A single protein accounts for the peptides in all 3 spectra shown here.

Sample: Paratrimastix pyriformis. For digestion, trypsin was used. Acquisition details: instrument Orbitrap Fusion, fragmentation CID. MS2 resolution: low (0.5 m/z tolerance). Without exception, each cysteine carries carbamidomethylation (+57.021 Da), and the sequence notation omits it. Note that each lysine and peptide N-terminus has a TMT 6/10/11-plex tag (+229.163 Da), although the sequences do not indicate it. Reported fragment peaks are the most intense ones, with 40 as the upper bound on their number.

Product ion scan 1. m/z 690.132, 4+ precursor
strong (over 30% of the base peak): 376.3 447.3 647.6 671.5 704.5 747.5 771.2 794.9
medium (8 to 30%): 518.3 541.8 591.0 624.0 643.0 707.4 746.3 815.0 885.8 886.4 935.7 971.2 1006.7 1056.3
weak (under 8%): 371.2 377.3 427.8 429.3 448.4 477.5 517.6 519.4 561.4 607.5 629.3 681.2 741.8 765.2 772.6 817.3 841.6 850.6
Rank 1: FHQVLVEMAEQSAAVAAVEAAK
Conf.: 0.99
Interpreted peaks:
- y1 +K, 376.3
- y2 +A, 447.3
- y3 +A, 518.3
- b4^2+, 371.2
- b5^2+ +L, 427.8
- b6^2+ +V, 477.5
- b7^2+ +E, 541.8
- b8^2+ +M, 607.5
- b9^2+ +A, 643.0
- b10^2+ +E, 707.4
- b11^2+ +Q, 771.2
- b12^2+ +S, 815.0
- b13^2+ +A, 850.6
- b14^2+ +A, 886.4
- b15^2+ +V, 935.7
- b16^2+ +A, 971.2
- b17^2+ +A, 1006.7
- b18^2+ +V, 1056.3
- y2-H2O, 429.3
- b13-H2O^2+, 841.6
- y2 M+1, 448.4
- y3 M+1, 519.4

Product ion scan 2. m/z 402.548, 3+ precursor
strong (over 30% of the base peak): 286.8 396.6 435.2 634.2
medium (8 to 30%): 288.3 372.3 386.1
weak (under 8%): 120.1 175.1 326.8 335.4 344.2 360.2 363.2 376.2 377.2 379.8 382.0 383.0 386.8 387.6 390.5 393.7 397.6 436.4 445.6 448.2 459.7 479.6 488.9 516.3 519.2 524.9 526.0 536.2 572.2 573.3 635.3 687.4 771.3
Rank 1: SMADHFLR
Conf.: 0.99
Interpreted peaks:
- y1 +R, 175.1
- y2 +L, 288.3
- y3 +F, 435.2
- y4 +H, 572.2
- y4^2+, 286.8
- y5 +D, 687.4
- y5^2+, 344.2
- b2 +SM, 448.2
- b3 +A, 519.2
- b4 +D, 634.2
- b5^2+ +H, 386.1
- b6^2+ +F, 459.7
- b7^2+ +L, 516.3
- b5-H2O^2+, 377.2
- parent-H2O^3+, 396.6
- y3 M+1, 436.4
- y4 M+1, 573.3
- b4 M+1, 635.3

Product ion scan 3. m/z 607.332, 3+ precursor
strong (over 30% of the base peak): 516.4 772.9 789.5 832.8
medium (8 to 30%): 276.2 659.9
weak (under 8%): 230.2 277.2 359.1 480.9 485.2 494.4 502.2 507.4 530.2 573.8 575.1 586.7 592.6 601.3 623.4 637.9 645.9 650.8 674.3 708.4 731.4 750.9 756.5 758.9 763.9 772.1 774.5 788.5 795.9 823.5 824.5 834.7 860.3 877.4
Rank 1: ESEVDATKPETR
Conf.: 0.99
Interpreted peaks:
- y2 +TR, 276.2
- y4 +PE, 502.2
- y7^2+ +ATK, 516.4
- y9^2+ +VD, 623.4
- y11^2+ +SE, 731.4
- b1 +E, 359.1
- b3 +SE, 575.1
- b4 +V, 674.3
- b5 +D, 789.5
- b6 +A, 860.3
- b8^2+ +TK, 659.9
- b9^2+ +P, 708.4
- b10^2+ +E, 772.9
- b11^2+ +T, 823.5
- y4-NH3, 485.2

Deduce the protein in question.
Heterogeneous nuclear ribonucleoprotein L (PAPYR_4141, A0ABQ8UKL2).

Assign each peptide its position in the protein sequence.
FHQVLVEMAEQSAAVAAVEAAK (55-76), ESEVDATKPETR (100-111), SMADHFLR (447-454).

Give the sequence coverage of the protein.
42 of 530 residues covered (8%).